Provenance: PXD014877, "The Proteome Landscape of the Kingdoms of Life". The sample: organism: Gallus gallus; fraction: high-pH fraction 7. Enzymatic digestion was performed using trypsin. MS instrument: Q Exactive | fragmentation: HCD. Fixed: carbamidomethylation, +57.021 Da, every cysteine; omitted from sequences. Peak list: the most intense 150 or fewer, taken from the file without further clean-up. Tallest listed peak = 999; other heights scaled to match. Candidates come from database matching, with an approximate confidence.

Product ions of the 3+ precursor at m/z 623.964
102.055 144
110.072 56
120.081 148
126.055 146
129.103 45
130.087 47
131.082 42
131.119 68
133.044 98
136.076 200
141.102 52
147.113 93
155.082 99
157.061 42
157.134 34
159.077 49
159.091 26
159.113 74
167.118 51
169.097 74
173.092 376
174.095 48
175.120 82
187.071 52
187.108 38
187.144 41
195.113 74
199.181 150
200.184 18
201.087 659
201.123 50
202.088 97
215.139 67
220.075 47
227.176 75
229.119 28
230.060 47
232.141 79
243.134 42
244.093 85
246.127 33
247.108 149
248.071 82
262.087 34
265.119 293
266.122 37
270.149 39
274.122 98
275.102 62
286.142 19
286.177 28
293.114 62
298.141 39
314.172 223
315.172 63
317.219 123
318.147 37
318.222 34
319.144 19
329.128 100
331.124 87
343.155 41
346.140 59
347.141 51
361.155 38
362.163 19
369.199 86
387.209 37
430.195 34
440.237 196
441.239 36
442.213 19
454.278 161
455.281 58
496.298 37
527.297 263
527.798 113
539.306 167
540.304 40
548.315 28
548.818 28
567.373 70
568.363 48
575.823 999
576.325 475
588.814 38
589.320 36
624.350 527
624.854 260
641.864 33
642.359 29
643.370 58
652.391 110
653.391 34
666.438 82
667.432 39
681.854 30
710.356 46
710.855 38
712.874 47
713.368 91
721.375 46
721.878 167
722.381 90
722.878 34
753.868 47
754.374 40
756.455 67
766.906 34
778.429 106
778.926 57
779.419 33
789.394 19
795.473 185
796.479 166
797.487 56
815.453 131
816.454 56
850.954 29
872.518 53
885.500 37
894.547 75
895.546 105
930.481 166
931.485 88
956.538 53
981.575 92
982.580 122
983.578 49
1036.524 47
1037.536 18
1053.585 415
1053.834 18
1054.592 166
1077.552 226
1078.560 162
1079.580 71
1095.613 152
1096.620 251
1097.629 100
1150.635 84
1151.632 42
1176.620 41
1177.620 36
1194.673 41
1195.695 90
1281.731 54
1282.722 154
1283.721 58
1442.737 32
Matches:
1. EYASGGEVFDYLVAHGR (very high)
Modifications: none
Elemental formula: C84H120N22O27
Theoretical neutral mass: 1868.8693 Da
Bond coverage: 13 of 16
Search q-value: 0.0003
Neutral mass: 1868.870 Da
Order not fixed by the main ion series: E1-Y2, G5-E7
Marked peaks:
- 175.120: y(1)+
- 232.141: y(2)+
- 369.199: y(3)+
- 440.237: y(4)+
- 539.306: y(5)+
- 652.391: y(6)+
- 815.453: y(7)+
- 930.481: y(8)+
- 1077.552: y(9)+
- 1176.620: y(10)+
- 588.814: y(10)++
- 710.356: y(13)++
- 753.868: y(14)++
- 789.394: y(15)++
- 293.114: b(2)+
- 275.102: b(2)-H2O+
- 346.140: b(3)-H2O+
- 102.055: a(1)+
- 265.119: a(2)+
- 244.093: GGE internal
- 286.142: GEV internal
- 331.124: SGGE internal
- 110.072: imm. H
- 120.081: imm. F
- 136.076: imm. Y
- 266.122: a(2)+ iso1
- 441.239: y(4)+ iso1
- 589.320: y(10)++ iso1
- 653.391: y(6)+ iso1
- 710.855: y(13)++ iso1
- 754.374: y(14)++ iso1
- 816.454: y(7)+ iso1
- 931.485: y(8)+ iso1
- 1078.560: y(9)+ iso1
- 1177.620: y(10)+ iso1
Probable second peptide in the scan: AEILCSVNSVEVLHGLK (3+, m/z 623.34): y(1)+ 147.113, b(2)+ 201.087, b(3)+ 314.172, y(3)+ 317.219, y(4)+ 454.278, y(7)+ 795.473, y(8)+ 894.547, y(9)+ 981.575, y(10)+ 1095.613